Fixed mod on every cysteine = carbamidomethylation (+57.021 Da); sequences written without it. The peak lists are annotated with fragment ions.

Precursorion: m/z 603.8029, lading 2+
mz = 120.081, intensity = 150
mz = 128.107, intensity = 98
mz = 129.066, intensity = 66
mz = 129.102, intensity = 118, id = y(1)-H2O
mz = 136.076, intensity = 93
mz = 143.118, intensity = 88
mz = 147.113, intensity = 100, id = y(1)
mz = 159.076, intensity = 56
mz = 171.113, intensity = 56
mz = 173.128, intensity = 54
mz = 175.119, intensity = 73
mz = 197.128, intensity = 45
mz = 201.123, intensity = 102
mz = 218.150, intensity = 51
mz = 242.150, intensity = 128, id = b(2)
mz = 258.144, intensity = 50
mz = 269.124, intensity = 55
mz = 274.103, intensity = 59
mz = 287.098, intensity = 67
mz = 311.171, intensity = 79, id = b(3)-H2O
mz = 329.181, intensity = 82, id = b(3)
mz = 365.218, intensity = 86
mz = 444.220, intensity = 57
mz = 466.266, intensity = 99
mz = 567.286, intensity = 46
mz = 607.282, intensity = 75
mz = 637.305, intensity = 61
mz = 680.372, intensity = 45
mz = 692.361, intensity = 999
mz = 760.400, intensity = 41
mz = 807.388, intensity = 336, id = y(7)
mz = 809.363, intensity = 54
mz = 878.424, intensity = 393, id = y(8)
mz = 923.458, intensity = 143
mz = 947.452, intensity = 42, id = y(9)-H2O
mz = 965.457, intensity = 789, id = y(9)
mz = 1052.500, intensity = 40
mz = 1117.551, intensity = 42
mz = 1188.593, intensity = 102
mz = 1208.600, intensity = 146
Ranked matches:
1. QISAMVDESVK [0.90]
Error: -4.1 ppm | Bond coverage: 4 of 10 | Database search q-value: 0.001 | Observed mass: 1205.591 Da | Order taken from the database: Q1-I2, M5-V10

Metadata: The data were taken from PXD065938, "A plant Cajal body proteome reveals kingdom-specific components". The material is from Nicotiana benthamiana. Sample conditions: material: leaf nuclear fractions and isolated Cajal bodies; extract: fluorescence-activated sorted nuclei and particles, crosslink reversed; method: label-free, Orbitrap Exploris 480, top20 HCD; pooled peak list. Cleaved with trypsin. Where isotope peaks gave a fragment's charge, it was converted to its singly charged m/z.